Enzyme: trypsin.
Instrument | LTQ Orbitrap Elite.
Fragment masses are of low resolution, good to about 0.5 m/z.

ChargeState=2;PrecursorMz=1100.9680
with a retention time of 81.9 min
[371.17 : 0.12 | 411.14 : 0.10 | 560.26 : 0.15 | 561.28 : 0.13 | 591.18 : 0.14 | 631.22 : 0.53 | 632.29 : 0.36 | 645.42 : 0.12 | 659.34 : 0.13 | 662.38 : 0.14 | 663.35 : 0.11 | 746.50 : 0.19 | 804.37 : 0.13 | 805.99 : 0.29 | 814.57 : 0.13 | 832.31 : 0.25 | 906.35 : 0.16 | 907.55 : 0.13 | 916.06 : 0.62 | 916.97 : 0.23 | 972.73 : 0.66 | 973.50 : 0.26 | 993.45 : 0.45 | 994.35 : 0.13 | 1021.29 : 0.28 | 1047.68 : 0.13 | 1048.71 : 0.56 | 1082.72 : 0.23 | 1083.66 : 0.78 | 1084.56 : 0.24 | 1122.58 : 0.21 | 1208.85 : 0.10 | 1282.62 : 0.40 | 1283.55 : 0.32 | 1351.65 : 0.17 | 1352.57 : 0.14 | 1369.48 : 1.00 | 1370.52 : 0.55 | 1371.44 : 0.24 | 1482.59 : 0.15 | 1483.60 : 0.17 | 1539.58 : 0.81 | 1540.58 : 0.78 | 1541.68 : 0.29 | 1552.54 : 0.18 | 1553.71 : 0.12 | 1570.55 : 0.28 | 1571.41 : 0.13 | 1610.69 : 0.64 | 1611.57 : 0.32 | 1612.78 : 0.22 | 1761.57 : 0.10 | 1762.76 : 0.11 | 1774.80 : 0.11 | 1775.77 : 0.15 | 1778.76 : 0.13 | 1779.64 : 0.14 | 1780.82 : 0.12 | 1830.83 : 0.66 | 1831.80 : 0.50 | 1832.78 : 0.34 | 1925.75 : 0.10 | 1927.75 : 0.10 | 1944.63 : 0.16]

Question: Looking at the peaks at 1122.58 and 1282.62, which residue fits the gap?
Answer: The two peaks differ by 160.04; this matches cysteine (C) with carbamidomethylation, residue mass 160.03.

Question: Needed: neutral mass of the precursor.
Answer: 2199.921 Da; that is (m/z − 1.00728) times 2.

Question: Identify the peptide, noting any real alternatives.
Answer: C[+57.0215]PIGYAGLSC[+57.0215]ESC[+57.0215]DAHFTR
Confidence: confident

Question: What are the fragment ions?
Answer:
| m/z | ion |
|---|---|
| 371.17 | b3 |
| 560.26 | y4 |
| 591.18 | b5 |
| 631.22 | y5 |
| 662.38 | b6 |
| 746.50 | y6 |
| 804.37 | a8 |
| 805.99 | y14^2 |
| 832.31 | b8 |
| 906.35 | y7 |
| 916.06 | y16^2 |
| 972.73 | y17^2 |
| 993.45 | y8 |
| 994.35 | y8 iso1 |
| 1021.29 | y18^2 |
| 1122.58 | y9 |
| 1282.62 | y10 |
| 1283.55 | y10 iso1 |
| 1369.48 | y11 |
| 1370.52 | y11 iso1 |
| 1482.59 | y12 |
| 1483.60 | y12 iso1 |
| 1539.58 | y13 |
| 1540.58 | y13 iso1 |
| 1552.54 | b14-18 |
| 1553.71 | b14-18 iso1 |
| 1570.55 | b14 |
| 1571.41 | b14 iso1 |
| 1610.69 | y14 |
| 1611.57 | y14 iso1 |
| 1778.76 | b16 |
| 1779.64 | b16 iso1 |
| 1830.83 | y16 |
| 1831.80 | y16 iso1 |
| 1925.75 | b17 |

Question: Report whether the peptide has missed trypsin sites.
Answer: Missed cleavages: none.

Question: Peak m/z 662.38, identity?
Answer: m/z 662.38 represents b6, namely the first 6 residues (CPIGYA), charge 1+.

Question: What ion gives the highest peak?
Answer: The peak at m/z 1369.48 comes from y11, that is, the last 11 residues (SCESCDAHFTR), charge 1+.

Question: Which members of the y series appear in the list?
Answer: y4, y5, y6, y7, y8, y9, y10, y11, y12, y13, y14, y16, y17 and y18.